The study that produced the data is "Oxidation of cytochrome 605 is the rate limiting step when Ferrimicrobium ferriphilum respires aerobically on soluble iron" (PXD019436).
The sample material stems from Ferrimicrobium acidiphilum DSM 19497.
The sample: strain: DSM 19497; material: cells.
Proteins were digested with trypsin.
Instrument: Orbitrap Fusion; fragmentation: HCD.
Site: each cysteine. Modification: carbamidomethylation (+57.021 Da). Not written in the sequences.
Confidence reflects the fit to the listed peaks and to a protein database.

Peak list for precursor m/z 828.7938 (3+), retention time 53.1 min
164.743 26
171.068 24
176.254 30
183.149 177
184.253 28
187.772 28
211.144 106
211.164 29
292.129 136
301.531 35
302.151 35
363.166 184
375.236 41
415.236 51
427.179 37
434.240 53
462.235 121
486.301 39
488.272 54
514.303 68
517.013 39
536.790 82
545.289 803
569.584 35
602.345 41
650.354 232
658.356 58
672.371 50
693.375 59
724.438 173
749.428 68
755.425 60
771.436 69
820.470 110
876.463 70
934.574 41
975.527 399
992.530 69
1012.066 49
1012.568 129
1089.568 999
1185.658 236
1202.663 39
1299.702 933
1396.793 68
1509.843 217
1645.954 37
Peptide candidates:
1. YQAVPVLGFPIPLPGDAFQVLSR (confidence 99%)
PTMs: none; Chemical formula: C119H182N28O30; Calculated mass: 2483.3577 Da; Precursor mass error: +0.8 ppm; Intensity explained: 82%; Cleavages seen: 13 of 22; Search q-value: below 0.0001; Protein match: Uncharacterized protein (FEAC_14270, A0A0D8FU33); Neutral mass: 2483.360 Da; Residues whose order the peaks leave open: Y1-Q2, P5-V6, G8-F9, P10-I11, G15-D16, F18-V20, L21-R23
Matched peaks: internal-PI-CO 183.15 | internal-PI 211.14 | b2 292.13 | internal-GFP 302.15 | b3 363.17 | y3 375.24 | internal-LGFP 415.24 | a4 434.24 | b4 462.24 | internal-PVLGF 514.30 | y10^2+ 545.29 | y12^2+ 650.35 | b6 658.36 | y6 749.43 | y14^2+ 755.43 | b7 771.44 | y7 820.47 | b9 975.53 | y9 992.53 | y19^2+ 1012.07 | y10 1089.57 | b11 1185.66 | y11 1202.66 | y12 1299.70 | y14 1509.84